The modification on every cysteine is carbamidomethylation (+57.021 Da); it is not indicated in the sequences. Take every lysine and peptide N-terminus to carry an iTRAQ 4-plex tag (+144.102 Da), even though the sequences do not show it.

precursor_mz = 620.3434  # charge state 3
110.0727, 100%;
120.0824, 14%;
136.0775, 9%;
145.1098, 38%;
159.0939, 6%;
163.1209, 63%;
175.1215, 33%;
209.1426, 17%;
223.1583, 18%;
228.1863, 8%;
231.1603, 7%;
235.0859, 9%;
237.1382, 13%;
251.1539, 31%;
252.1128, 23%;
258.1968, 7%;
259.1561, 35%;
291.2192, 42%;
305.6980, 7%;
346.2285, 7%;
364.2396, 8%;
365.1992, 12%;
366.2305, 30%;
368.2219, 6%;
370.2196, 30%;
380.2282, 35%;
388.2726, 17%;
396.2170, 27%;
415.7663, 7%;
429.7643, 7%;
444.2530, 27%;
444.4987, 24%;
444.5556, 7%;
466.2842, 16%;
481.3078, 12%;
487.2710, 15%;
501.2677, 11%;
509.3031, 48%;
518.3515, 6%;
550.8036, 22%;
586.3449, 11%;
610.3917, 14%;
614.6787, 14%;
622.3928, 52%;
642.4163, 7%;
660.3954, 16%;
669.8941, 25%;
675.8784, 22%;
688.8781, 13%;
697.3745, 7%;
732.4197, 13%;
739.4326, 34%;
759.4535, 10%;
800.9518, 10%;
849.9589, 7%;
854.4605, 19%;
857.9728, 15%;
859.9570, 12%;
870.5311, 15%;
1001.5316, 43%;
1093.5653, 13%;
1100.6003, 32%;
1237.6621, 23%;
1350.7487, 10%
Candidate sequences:
1. NHLLHVFDEYKR (99%)
Mods: only the fixed ones
Intensity explained: 64%
From protein: Annexin A4 (ANXA4, P09525)
Location: 203-214
Species: Homo sapiens
Order not shown by the fragments: Y10-K11
Fragment matches: 110.0727 imm(H), 622.3928 b4, 509.3031 b3, 1001.5316 y6, 145.1098 whole tag, 380.2282 b5(2+), 259.1561 b1, 739.4326 y4, 175.1215 y1, 1100.6003 y7, 251.1539 internal HL, 370.2196 y4(2+), 396.2170 b2, 1237.6621 y8, 550.8036 y7(2+), 675.8784 y9(2+), 854.4605 y5, 223.1583 internal HL-CO, 209.1426 internal HV-CO, 610.3917 y3, 120.0824 imm(F), 614.6787 precursor-NH3(3+), 237.1382 internal HV, 732.4197 y10(2+), 481.3078 a3, 501.2677 y6(2+), 759.4535 b5, 1350.7487 y9, 800.9518 y11(2+), 136.0775 imm(Y), 364.2396 internal HLL, 231.1603 a1, 305.6980 y3(2+), 429.7643 b6(2+), 368.2219 a2

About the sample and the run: Taxonomy: Homo sapiens. Sample conditions: strain: HCT116; material: cells; health: colorectal cancer; itraq mix: metastatic clone (116, 117) vs non-metastatic parent clone (114, 115). Protein cleavage by trypsin. Mass spectrometer: LTQ Orbitrap Velos.